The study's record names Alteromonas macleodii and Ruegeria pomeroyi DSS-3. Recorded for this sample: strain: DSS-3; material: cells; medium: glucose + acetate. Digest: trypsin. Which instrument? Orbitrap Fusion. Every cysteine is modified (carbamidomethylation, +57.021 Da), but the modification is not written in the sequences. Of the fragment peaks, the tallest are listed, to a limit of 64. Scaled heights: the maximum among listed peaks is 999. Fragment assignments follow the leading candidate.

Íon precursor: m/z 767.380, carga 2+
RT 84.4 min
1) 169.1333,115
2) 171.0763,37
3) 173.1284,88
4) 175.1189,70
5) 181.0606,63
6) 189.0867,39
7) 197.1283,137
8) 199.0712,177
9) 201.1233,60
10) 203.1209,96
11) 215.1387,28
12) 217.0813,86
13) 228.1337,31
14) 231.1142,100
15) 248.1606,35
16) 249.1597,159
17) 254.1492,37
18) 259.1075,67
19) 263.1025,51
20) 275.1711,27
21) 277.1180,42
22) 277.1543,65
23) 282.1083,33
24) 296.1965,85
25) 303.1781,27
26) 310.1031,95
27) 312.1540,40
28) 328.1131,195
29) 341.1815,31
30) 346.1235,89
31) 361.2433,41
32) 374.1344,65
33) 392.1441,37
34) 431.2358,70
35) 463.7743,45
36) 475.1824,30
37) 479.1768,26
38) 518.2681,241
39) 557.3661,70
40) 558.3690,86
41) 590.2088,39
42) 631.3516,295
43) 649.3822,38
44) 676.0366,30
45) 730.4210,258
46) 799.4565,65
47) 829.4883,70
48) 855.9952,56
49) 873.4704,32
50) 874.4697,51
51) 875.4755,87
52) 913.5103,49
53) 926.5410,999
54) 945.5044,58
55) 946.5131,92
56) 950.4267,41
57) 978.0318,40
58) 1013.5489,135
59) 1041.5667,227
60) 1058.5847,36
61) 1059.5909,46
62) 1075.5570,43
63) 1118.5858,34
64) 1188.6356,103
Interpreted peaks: [(169.1333, "int PV-CO"), (173.1284, "int IS-CO"), (175.1189, "y1+"), (189.0867, "a2+"), (197.1283, "int PV"), (199.0712, "b2-H2O+"), (201.1233, "int IS"), (217.0813, "b2+"), (259.1075, "int EF-H2O"), (263.1025, "int FD"), (277.1180, "int EF"), (296.1965, "int PVV"), (303.1781, "y3+"), (312.1540, "int DPV"), (328.1131, "b3-H2O+"), (346.1235, "b3+"), (374.1344, "int EFD-H2O"), (392.1441, "int EFD"), (431.2358, "y5+"), (463.7743, "y10++"), (475.1824, "b4-H2O+"), (479.1768, "int SEFD"), (518.2681, "y6+"), (590.2088, "b5-H2O+"), (631.3516, "y7+"), (730.4210, "y8+"), (829.4883, "y9+"), (926.5410, "y10+"), (1041.5667, "y11+"), (1188.6356, "y12+")]
Top candidate: ESEFDPVVISGAGAR
ID confidence: confident, 99%
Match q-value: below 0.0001
From protein: Transglycosylase, Slt family (SPO3555, Q5LMK8)
Protein positions: 513-527
Order not shown by the fragments: E1-S2, G11-A12, G13-A14